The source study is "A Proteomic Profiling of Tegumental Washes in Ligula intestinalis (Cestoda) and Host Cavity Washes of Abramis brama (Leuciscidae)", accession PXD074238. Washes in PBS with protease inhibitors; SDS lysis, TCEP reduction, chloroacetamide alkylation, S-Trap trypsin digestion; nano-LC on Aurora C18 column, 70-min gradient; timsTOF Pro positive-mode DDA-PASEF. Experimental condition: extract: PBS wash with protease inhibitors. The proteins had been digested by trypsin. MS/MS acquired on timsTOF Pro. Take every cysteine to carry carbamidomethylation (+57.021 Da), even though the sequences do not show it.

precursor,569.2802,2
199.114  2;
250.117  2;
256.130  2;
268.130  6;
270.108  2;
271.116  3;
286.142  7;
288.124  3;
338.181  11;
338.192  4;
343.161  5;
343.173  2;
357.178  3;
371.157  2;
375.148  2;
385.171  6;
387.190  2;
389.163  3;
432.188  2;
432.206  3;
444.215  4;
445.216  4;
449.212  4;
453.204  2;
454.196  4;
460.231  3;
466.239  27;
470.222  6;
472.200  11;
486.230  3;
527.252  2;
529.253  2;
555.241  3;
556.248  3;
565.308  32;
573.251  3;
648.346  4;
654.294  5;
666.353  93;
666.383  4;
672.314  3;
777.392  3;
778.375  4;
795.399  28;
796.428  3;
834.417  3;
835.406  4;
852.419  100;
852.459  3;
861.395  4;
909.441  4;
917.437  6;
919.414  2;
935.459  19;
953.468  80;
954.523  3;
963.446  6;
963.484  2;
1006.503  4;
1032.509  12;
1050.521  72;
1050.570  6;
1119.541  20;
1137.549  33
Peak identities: y2 (338.181) | y3 (466.239) | y4 (565.308) | y5 (666.353) | y6 (795.399) | y7 (852.419) | y8 (953.468) | y9 (1050.521) | b3 (286.142) | b4 (343.161) | b5 (472.200) | b6 (573.251) | b7 (672.314) | b9 (963.446) | y3-NH3 (449.212) | y5-H2O (648.346) | y6-H2O (777.392) | y6-NH3 (778.375) | y7-H2O (834.417) | y8-H2O (935.459) | y9-H2O (1032.509) | b3-H2O (268.130) | b5-H2O (454.196) | b6-H2O (555.241) | precursor (1137.549) | int(PTG) (256.130) | int(PTGE) (385.171) | int(GETV) (387.190) | int(TGET) (389.163)
Possible peptides:
1. SPTGETVQYR, almost certain, 99%
Elemental formula: C48H76N14O18
Error: -0.3 ppm
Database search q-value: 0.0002